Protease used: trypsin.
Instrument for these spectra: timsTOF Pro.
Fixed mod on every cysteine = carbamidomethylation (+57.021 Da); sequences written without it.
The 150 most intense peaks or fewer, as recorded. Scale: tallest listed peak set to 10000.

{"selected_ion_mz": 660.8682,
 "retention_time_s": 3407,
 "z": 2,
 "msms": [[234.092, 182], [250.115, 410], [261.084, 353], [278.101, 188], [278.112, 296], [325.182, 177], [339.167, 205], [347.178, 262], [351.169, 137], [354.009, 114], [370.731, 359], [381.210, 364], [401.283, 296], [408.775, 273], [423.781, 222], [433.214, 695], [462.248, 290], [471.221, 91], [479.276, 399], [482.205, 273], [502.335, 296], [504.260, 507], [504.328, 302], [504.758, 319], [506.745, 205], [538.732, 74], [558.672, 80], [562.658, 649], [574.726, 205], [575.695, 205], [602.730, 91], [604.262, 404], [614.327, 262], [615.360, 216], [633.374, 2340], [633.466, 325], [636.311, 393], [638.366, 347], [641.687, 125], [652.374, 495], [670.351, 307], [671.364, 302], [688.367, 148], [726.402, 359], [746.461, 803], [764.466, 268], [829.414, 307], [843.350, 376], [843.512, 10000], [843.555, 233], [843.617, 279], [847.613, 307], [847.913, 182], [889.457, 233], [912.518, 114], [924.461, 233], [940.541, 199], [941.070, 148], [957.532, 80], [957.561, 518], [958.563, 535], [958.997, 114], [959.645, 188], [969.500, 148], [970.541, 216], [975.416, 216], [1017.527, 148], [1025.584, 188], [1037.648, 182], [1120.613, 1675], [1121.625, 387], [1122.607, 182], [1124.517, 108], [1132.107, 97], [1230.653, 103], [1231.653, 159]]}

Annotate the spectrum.
401.28: y3
502.34: y4
633.37: y5
746.46: y6
843.51: y7
957.56: y8
479.28: y8++
1120.61: y9
688.37: b6
615.36: y5-H2O
940.54: y8-NH3
670.35: b6-H2O
278.11: internal-YN
958.56: y8 iso1
1121.63: y9 iso1

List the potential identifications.
TVYNPLMTLLR 99%

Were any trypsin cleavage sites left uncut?
None.

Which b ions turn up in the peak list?
b6.

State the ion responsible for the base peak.
m/z 843.512 is due to y7, that is, the last 7 residues (PLMTLLR), charge 1+.